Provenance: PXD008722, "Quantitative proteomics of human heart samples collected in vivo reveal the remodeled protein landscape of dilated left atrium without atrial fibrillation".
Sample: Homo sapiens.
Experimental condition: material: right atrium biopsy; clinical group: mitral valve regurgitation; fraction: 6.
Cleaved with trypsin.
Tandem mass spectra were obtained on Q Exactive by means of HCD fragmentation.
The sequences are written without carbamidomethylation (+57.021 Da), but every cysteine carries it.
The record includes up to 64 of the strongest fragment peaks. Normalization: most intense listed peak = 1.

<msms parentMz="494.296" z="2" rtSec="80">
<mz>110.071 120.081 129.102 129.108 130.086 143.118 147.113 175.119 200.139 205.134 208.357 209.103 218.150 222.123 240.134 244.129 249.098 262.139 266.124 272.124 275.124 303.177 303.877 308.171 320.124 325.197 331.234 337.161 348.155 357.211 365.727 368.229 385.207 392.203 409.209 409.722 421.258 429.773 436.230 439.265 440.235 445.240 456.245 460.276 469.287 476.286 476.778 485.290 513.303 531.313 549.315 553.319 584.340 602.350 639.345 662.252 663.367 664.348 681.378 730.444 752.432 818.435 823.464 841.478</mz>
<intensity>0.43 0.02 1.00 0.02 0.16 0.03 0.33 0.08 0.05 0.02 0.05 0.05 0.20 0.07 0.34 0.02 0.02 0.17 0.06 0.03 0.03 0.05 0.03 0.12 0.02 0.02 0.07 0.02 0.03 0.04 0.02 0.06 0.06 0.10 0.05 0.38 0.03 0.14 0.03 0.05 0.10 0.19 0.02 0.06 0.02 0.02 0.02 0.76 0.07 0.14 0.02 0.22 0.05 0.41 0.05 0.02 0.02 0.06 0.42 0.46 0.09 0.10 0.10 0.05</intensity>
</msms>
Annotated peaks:
y(1)-18 129.102
y(1)-17 130.086
y(1) 147.113
y(2)-18 200.139
y(2) 218.150
b(2)-18 240.134
AAE internal 272.124
y(3) 331.234
y(7)-17^2 357.211
y(7)^2 365.727
b(3)-18 368.229
AAEL internal 385.207
y(8)-17^2 421.258
y(8)^2 429.773
b(4)-18 439.265
y(4) 460.276
precursor-18^2 485.290
y(5)-18 513.303
y(5) 531.313
y(6)-18 584.340
y(6) 602.350
b(6)-18 639.345
y(7) 730.444
b(7)-18 752.432
b(8)-18 823.464
b(8) 841.478
Assignment: EKKAAELAK
Probability: 0.99
Also possible: none
PTMs: none | Formula: C43H78N12O14 | Calculated monoisotopic mass: 986.5760 Da | Explained intensity: 61% | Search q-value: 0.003 | Source protein: NADH dehydrogenase [ubiquinone] 1 beta subcomplex subunit 7 (NDUFB7, P17568) | Protein's organism: Homo sapiens | Precursor neutral mass: 986.577 Da
Likely interfering peptide: VAHQLHQR, 2+, precursor 494.78. Ions: y(1) 175.119, y(2) 303.177, b(3) 308.171, b(4) 436.230, y(3) 440.235, b(5) 549.315, y(4) 553.319, y(5) 681.378, y(6) 818.435